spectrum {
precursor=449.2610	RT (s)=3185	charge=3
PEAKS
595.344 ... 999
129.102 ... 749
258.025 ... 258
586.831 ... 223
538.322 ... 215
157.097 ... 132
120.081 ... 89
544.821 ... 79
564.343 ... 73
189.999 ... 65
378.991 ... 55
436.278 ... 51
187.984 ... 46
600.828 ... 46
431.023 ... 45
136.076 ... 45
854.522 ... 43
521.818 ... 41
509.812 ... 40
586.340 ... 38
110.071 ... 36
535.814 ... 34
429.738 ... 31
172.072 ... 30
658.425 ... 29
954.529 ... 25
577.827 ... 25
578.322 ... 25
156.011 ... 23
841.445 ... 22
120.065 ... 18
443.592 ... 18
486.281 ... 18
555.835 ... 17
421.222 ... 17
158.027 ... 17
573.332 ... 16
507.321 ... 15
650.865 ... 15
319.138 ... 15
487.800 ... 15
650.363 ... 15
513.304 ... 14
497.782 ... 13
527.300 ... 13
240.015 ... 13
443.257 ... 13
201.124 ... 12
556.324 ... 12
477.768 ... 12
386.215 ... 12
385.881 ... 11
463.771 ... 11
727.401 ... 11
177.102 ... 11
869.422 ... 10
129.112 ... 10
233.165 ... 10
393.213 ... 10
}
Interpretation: GVNGFGRIGRLVT (prob. 0.99)
Calculated mass: 1344.7626 Da
Cleavages seen: 6 of 12
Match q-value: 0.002
Observed mass: 1344.761 Da
Residues the ladder does not order: G1-V2, G6-R7, I8-V12
Identified fragments: y1 (120.065) | imm F (120.081) | a2 (129.102) | imm R (129.112) | b2 (157.097) | int(NG) (172.072) | y2-H2O (201.124) | int(NGF) (319.138) | b9-NH3++ (421.222) | y8++ (436.278) | precursor-H2O+++ (443.257) | precursor-H2O+++ isotope (443.592) | y9++ (509.812) | y10++ (538.322) | y11-H2O++ (586.340) | y11-NH3++ (586.831) | y11++ (595.344) | y6 (658.425) | y8-NH3 (854.522)

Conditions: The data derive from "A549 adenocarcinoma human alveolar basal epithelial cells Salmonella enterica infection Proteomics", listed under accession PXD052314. Species in the dataset: Escherichia coli and Homo sapiens. Sample conditions: strain: A549; material: cells. Prep note: protease digestion skipped. Fragmentation by HCD; spectra measured on Orbitrap Exploris 480.